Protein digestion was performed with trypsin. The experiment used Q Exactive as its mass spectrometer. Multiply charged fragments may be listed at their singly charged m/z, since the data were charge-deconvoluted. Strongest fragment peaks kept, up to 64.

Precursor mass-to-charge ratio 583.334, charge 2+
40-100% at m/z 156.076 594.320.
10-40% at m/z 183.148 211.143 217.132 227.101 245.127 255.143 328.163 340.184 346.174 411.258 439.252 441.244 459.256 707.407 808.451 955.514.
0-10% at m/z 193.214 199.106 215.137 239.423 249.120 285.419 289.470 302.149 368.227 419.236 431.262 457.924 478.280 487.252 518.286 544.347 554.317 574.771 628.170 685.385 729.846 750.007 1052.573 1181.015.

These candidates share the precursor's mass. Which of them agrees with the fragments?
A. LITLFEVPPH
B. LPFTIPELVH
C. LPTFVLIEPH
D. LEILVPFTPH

The answer is B. The counts of b and y ions that match are 2 for A, 10 for B, 6 for C and 2 for D.

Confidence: very strong, 99%
Annotation: 594.32 y5, 156.08 y1, 808.45 y7, 340.18 internal-IPE, 217.13 internal-PF-CO, 439.25 internal-PELV, 346.17 internal-PFT, 245.13 internal-PF, 227.10 internal-PE, 441.24 b4-H2O, 955.51 y8, 328.16 internal-PFT-H2O, 459.26 b4, 183.15 a2, 211.14 b2, 255.14 y2, 707.41 y6, 1052.57 y9, 431.26 a4, 368.23 y3, 199.11 internal-PE-CO, 249.12 internal-FT, 215.14 internal-TI